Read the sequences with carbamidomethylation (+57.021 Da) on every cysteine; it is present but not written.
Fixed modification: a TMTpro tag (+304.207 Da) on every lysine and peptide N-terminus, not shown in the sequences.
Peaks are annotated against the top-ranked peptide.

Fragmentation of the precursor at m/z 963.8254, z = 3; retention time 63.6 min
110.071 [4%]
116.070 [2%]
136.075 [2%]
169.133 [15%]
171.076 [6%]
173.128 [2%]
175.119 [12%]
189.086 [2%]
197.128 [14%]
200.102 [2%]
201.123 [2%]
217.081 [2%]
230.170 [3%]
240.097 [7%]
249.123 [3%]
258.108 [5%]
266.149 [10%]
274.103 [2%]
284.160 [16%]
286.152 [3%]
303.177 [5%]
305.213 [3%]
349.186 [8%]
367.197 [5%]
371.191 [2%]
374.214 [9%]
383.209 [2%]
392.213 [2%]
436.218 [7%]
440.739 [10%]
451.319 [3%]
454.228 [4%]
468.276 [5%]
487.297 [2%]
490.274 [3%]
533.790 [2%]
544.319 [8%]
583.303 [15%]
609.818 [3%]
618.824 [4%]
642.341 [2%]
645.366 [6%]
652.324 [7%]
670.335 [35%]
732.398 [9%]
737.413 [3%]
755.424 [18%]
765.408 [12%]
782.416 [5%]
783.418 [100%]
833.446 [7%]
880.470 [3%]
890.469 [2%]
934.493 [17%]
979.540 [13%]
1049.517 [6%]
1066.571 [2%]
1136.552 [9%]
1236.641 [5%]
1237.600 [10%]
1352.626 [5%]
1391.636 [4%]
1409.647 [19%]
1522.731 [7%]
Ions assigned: 175.119: y1 +R; 303.177: y2 +Q; 374.214: y3 +A; 487.297: y4 +L; 544.319: y5 +G; 645.366: y6 +T; 732.398: y7 +S; 833.446: y8 +T; 934.493: y9 +T; 1049.517: y10 +D; 1136.552: y11 +S; 1237.600: y12 +T; 1352.626: y13 +D; 1409.647: y14 +G; 1522.731: y15 +L; 468.276: b1 +Y; 583.303: b2 +D; 670.335: b3 +S; 783.418: b4 +I; 880.470: b5 +P; 979.540: b6 +V; 1066.571: b7 +S; 286.152: y2-NH3; 1391.636: y14-H2O; 652.324: b3-H2O; 765.408: b4-H2O; 1236.641: b9-H2O; 642.341: a3; 755.424: a4; 169.133: internal PV-CO; 171.076: internal ST-H2O; 173.128: internal SI-CO; 189.086: internal ST; 197.128: internal PV; 200.102: internal AQ; 201.123: internal SI; 217.081: internal DT; 266.149: internal PVS-H2O; 274.103: internal GDT; 284.160: internal PVS; 136.075: imm(Y); 305.213: cleaved tag
Best hit: YDSIPVSTSLLGDTSDTTSTGLAQR
Probability: 99%
Molecular formula: C116[13C]7H202N30[15N]2O47
Theoretical neutral mass: 2888.4576 Da
Share of listed intensity explained: 83%
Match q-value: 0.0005
Source protein: Proteasome assembly chaperone 4 (PSMG4, Q5JS54)
Position in protein: 58-82
Species: Homo sapiens

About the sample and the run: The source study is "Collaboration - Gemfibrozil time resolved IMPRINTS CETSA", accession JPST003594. Sample from Homo sapiens. PC3 cells treated with gemfibrozil or DMSO, heat-challenged at several temperatures, soluble proteins digested, TMT16 labelled and pooled per temperature, fractionated offline, analysed on a Q Exactive. Recorded for this sample: strain: PC3; fraction: 8. Protease used: trypsin. These are HCD spectra acquired on Q Exactive.